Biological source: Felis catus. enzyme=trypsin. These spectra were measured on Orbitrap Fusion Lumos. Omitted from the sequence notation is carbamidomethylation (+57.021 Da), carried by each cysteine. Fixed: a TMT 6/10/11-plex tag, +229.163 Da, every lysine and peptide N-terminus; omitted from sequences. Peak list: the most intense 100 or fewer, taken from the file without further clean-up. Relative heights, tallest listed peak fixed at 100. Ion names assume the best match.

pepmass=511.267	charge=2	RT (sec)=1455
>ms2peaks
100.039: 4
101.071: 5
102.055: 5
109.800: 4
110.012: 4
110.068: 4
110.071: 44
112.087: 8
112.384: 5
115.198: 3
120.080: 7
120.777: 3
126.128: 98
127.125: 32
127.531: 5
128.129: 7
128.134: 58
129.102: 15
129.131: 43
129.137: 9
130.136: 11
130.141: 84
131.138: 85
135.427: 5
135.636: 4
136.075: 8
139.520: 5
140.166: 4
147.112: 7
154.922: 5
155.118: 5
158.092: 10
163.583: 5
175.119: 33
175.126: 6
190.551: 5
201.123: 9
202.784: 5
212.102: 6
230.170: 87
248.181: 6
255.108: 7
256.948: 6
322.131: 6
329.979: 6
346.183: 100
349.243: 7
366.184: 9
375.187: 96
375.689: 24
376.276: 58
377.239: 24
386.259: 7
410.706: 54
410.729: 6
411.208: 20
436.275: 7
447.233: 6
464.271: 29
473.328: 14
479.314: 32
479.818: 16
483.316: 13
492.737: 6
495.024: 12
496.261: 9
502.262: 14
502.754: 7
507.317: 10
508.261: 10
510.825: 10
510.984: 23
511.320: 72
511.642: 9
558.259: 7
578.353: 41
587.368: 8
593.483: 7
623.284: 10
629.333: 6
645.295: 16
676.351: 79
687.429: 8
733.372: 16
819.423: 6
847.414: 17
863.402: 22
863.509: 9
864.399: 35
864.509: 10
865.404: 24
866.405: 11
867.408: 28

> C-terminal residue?
Arginine (R).

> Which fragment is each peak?
immonium R-NH3	112.087
immonium F	120.080
tag reporter	126.128
tag reporter	127.125
tag reporter	128.129
tag reporter	128.134
tag reporter	129.131
tag reporter	129.137
tag reporter	130.136
tag reporter	130.141
tag reporter	131.138
y1-NH3	158.092
y1	175.119
intact tag	230.170
y3	346.183
a1	349.243
b1	377.239
a2	436.275
b2	464.271
p-H2O++	502.262
p-NH3++	502.754
y5	558.259
y6	645.295
b4	676.351
b5	733.372
a6	819.423
b6	847.414

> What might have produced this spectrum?
FSPDGNR (prob. 0.90)

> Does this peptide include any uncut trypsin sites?
No, none.

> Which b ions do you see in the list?
b1, b2, b4, b5 and b6.